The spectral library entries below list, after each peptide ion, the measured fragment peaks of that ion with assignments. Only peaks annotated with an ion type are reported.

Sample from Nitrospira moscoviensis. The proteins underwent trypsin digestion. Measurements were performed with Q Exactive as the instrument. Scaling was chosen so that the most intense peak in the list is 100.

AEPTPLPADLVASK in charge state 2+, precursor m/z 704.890
102.0556	11	Imm-E
129.1026	20	y1-H2O
130.0865	6	y1-NH3
147.1132	11	y1
173.0925	27	a2
201.0873	21	b2
234.1449	7	y2
278.1507	9	int. PTP-H2O
284.1245	13	int. PAD
294.1828	4	int. TPL-H2O
296.1608	5	int. PTP
298.1403	4	b3
305.1823	12	y3
312.1927	3	int. TPL
397.2097	16	int. LPAD
400.7302	28	y8²⁺
404.2513	9	y4
409.2475	5	int. PTPL
494.2628	7	int. PLPAD
496.2778	15	int. PADLV
505.7960	5	y10²⁺
517.3371	10	y5
556.3190	4	y11²⁺
567.3141	8	int. PADLVA
607.3479	5	int. PLPADL
632.3646	5	y6
800.4525	100	y8
913.5397	7	y9
1010.5891	53	y10
1208.6826	5	y12
Estimated confidence: confident, 99%